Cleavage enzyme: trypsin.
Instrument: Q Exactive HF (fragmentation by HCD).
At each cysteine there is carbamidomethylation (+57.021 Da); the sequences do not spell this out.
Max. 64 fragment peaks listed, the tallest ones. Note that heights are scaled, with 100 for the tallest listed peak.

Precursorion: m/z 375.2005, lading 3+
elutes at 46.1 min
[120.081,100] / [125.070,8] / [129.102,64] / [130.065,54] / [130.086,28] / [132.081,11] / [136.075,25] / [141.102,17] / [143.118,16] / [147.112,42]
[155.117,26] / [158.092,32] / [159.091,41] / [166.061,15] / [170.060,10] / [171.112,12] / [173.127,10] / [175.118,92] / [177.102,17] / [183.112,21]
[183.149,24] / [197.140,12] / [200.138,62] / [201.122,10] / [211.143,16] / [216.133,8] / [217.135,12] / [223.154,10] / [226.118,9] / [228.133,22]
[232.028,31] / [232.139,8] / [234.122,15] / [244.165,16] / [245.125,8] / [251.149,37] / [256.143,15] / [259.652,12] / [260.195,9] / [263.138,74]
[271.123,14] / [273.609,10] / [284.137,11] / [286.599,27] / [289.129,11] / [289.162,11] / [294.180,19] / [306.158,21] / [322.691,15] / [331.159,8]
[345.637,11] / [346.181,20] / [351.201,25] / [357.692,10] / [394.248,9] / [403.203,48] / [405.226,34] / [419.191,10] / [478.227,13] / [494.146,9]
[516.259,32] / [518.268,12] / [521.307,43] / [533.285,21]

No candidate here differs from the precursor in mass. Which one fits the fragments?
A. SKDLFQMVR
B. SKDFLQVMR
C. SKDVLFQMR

B, namely SKDFLQVMR. Matched b and y ions stand at 5 for A, 7 for B and 4 for C.

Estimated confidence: very strong
Fragment ions: 120.081 = Imm-F | 158.092 = y(1)-NH3 | 175.118 = y(1) | 216.133 = b(2) | 289.129 = y(2)-NH3 | 306.158 = y(2) | 331.159 = b(3) | 405.226 = y(3) | 478.227 = b(4) | 516.259 = y(4)-NH3 | 533.285 = y(4)